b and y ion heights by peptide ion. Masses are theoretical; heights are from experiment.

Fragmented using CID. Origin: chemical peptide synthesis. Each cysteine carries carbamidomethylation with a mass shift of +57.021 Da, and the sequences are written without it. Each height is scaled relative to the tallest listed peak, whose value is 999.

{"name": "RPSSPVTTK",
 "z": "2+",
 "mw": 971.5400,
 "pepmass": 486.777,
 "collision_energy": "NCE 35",
 "data": [[147.113,200,"y1"],[248.160,500,"y2"],[254.161,150,"b2"],[349.208,500,"y3"],[408.727,749,"y8++"],[448.277,150,"y4"],[525.278,150,"b5"],[624.346,999,"b6"],[719.393,100,"y7"],[725.394,749,"b7"],[816.446,350,"y8"],[826.442,599,"b8"]]}

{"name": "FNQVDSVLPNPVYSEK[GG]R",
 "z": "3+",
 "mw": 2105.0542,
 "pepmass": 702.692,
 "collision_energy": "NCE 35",
 "data": [[262.119,110,"b2"],[317.169,20,"y4++"],[390.177,110,"b3"],[398.701,20,"y5++"],[417.257,60,"y2"],[489.246,100,"b4"],[496.762,220,"y7++"],[546.299,60,"y3"],[553.783,50,"y8++"],[602.309,999,"y9++"],[604.273,80,"b5"],[633.331,160,"y4"],[658.852,599,"y10++"],[691.305,500,"b6"],[708.386,20,"y11++"],[751.902,170,"y12++"],[790.373,150,"b7"],[796.395,220,"y5"],[809.415,300,"y13++"],[858.949,230,"y14++"],[895.463,50,"y6"],[903.457,180,"b8"],[922.979,230,"y15++"],[966.479,30,"b16++"],[980.000,40,"y16++"],[992.516,130,"y7"],[1000.510,30,"b9"],[1106.559,20,"y8"],[1114.553,50,"b10"],[1203.612,70,"y9"]]}

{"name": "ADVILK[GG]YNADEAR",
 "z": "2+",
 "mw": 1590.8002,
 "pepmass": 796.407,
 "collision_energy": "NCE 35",
 "data": [[246.156,60,"y2"],[286.140,120,"b3"],[375.199,120,"y3"],[399.224,210,"b4"],[459.258,10,"b7++"],[490.226,210,"y4"],[512.308,220,"b5"],[540.757,120,"y8++"],[551.798,10,"b9++"],[561.263,320,"y5"],[597.299,400,"y9++"],[609.312,30,"b10++"],[653.841,300,"y10++"],[673.833,30,"b11++"],[675.306,589,"y6"],[703.375,250,"y11++"],[709.352,40,"b12++"],[754.446,480,"b6"],[760.889,60,"y12++"],[838.369,999,"y7"],[917.509,200,"b7"],[1031.552,110,"b8"],[1080.507,669,"y8"],[1102.589,120,"b9"],[1193.591,370,"y9"],[1217.616,90,"b10"],[1306.675,40,"y10"],[1346.659,80,"b11"],[1417.696,70,"b12"]]}

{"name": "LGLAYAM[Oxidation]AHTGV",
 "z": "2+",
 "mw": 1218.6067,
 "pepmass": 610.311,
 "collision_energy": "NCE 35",
 "data": [[276.155,40,"y3"],[284.197,140,"b3"],[355.234,330,"b4"],[413.214,110,"y4"],[433.197,100,"y8++"],[468.716,60,"y9++"],[472.737,30,"b9++"],[484.251,130,"y5"],[518.297,230,"b5"],[523.260,90,"b10++"],[525.258,320,"y10++"],[551.771,170,"b11++"],[553.769,120,"y11++"],[589.334,120,"b6"],[631.287,290,"y6"],[702.324,879,"y7"],[736.370,90,"b7"],[807.407,70,"b8"],[865.387,999,"y8"],[936.424,569,"y9"],[944.466,150,"b9"],[1049.508,50,"y10"],[1106.530,90,"y11"]]}

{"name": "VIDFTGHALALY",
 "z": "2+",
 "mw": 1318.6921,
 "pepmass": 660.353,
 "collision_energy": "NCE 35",
 "data": [[213.160,37,"b2"],[295.165,314,"y2"],[328.187,37,"b3"],[366.202,111,"y3"],[477.756,37,"b9++"],[479.286,19,"y4"],[496.764,37,"y9++"],[513.274,574,"b10++"],[550.324,19,"y5"],[554.277,19,"y10++"],[569.816,999,"b11++"],[576.303,37,"b5"],[633.324,333,"b6"],[744.404,74,"y7"],[770.383,19,"b7"],[841.420,37,"b8"],[845.452,74,"y8"],[954.504,481,"b9"],[992.520,55,"y9"],[1025.542,980,"b10"],[1107.547,166,"y10"],[1138.625,407,"b11"]]}

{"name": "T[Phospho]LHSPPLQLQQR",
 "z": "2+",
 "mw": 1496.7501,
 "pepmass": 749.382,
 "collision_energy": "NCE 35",
 "data": [[295.105,20,"b2"],[303.178,30,"y2"],[393.235,30,"y6++"],[431.236,50,"y3"],[432.164,160,"b3"],[441.761,10,"y7++"],[490.288,120,"y8++"],[519.196,190,"b4"],[534.268,30,"b9++"],[544.320,120,"y4"],[598.297,30,"b10++"],[602.333,440,"y10++"],[616.249,50,"b5"],[658.875,410,"y11++"],[672.379,90,"y5"],[713.302,20,"b6"],[785.463,10,"y6"],[826.386,40,"b7"],[882.516,50,"y7"],[954.444,30,"b8"],[979.568,999,"y8"],[1066.600,859,"y9"],[1067.529,400,"b9"],[1195.587,20,"b10"],[1203.659,20,"y10"],[1323.646,30,"b11"]]}

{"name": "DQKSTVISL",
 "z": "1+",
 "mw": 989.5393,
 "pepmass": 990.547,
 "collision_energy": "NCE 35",
 "data": [[372.188,50,"b3"],[459.220,110,"b4"],[560.267,100,"b5"],[619.366,20,"y6"],[659.336,529,"b6"],[747.461,150,"y7"],[772.420,999,"b7"],[859.452,709,"b8"],[875.520,450,"y8"]]}

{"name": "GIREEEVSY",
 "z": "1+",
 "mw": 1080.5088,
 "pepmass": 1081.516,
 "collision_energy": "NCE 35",
 "data": [[327.214,70,"b3"],[456.257,130,"b4"],[585.299,539,"b5"],[626.267,50,"y5"],[714.342,999,"b6"],[755.309,10,"y6"],[813.410,320,"b7"],[900.442,410,"b8"],[911.411,130,"y7"],[1024.495,40,"y8"]]}

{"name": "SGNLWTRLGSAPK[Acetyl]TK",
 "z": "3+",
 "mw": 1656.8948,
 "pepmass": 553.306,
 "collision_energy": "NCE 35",
 "data": [[258.163,30,"y4++"],[259.104,120,"b3"],[293.682,10,"y5++"],[337.198,10,"y6++"],[372.188,160,"b4"],[408.212,40,"b7++"],[422.250,10,"y8++"],[464.754,110,"b8++"],[493.264,100,"b9++"],[500.301,70,"y9++"],[515.319,360,"y4"],[536.780,50,"b10++"],[558.267,30,"b5"],[572.299,130,"b11++"],[586.356,70,"y5"],[643.864,999,"y11++"],[659.315,20,"b6"],[673.388,140,"y6"],[700.406,260,"y12++"],[705.878,10,"b13++"],[730.409,180,"y7"],[756.402,20,"b14++"],[757.428,70,"y13++"],[815.416,20,"b7"],[843.493,40,"y8"],[928.500,10,"b8"],[985.521,10,"b9"]]}

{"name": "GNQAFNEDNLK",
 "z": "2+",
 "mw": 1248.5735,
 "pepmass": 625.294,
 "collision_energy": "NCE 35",
 "data": [[260.197,60,"y2"],[300.130,120,"b3"],[309.658,60,"y5++"],[371.167,220,"b4"],[374.240,80,"y3"],[440.214,20,"y7++"],[489.267,250,"y4"],[518.236,190,"b5"],[539.762,509,"y9++"],[596.783,719,"y10++"],[618.309,120,"y5"],[632.279,10,"b6"],[732.352,699,"y6"],[761.321,60,"b7"],[876.348,50,"b8"],[879.421,999,"y7"],[950.458,619,"y8"],[990.391,50,"b9"],[1078.516,40,"y9"],[1103.475,120,"b10"]]}

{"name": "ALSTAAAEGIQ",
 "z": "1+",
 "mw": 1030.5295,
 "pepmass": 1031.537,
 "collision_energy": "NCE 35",
 "data": [[444.245,10,"b5"],[446.225,30,"y4"],[515.282,30,"b6"],[517.262,80,"y5"],[586.320,60,"b7"],[588.299,60,"y6"],[659.336,40,"y7"],[715.362,140,"b8"],[760.384,30,"y8"],[772.384,350,"b9"],[847.416,50,"y9"],[885.468,999,"b10"]]}

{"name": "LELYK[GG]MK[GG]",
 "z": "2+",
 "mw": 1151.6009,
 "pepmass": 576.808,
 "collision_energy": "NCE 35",
 "data": [[243.134,649,"b2"],[261.156,420,"y1"],[356.218,290,"b3"],[392.196,649,"y2"],[399.202,30,"y4++"],[446.733,50,"b6++"],[455.744,270,"y5++"],[519.281,559,"b4"],[520.266,230,"y6++"],[634.334,609,"y3"],[761.419,470,"b5"],[797.397,649,"y4"],[892.460,490,"b6"],[910.482,999,"y5"],[1039.524,30,"y6"]]}